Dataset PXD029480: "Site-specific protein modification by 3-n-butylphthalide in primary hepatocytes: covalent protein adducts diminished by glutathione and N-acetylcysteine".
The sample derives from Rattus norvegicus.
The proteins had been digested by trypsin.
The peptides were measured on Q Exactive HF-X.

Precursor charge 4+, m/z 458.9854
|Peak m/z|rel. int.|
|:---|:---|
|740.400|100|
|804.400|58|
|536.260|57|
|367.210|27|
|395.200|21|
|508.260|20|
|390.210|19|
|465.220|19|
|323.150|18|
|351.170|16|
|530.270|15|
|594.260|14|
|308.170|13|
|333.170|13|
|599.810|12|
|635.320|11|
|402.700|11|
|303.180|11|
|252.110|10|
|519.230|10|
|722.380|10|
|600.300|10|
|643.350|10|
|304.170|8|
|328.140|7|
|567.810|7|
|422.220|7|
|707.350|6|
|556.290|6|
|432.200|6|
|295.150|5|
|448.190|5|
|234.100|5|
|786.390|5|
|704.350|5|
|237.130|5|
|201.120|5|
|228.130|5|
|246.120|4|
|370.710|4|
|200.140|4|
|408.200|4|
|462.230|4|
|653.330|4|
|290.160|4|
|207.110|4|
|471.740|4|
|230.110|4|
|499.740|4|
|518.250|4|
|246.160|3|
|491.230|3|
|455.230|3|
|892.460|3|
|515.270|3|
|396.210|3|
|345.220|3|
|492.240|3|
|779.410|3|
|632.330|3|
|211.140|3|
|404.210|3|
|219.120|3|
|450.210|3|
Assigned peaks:
246.160	y2+ +AR
303.180	y3+ +G
390.210	y4+ +S
594.260	y6+ +GM(ox)
707.350	y7+ +I
804.400	y8+ +P
402.700	y8++
499.740	y10++ +GH
556.290	y11++ +L
599.810	y12++ +S
408.200	b4+
465.220	b5+ +G
536.260	b6+ +A
635.320	b7+ +V
892.460	b10+ +SLG
515.270	b11++ +H
530.270	y6-CH4SO+
643.350	y7-CH4SO+
740.400	y8-CH4SO+
786.390	y8-H2O+
462.230	y9-H2O++
491.230	y10-NH3++
333.170	b3-H2O+
448.190	b5-NH3+
518.250	b6-H2O+
519.230	b6-NH3+
704.350	b8-H2O+
508.260	a6+
252.110	internal HGG
308.170	internal LGH
First choice: NVHGGAVSLGHPIGM(ox)SGAR (prob. 0.99)
Elemental formula: C76H125N27O24S | Calculated monoisotopic mass: 1831.9111 Da | Mass error: +0.7 ppm | Matched intensity: 67% | Neutral mass: 1831.912 Da | Peptide ends: one end was not made by the enzyme | Order taken from the database: N1-G4, G14-M15, A18-R19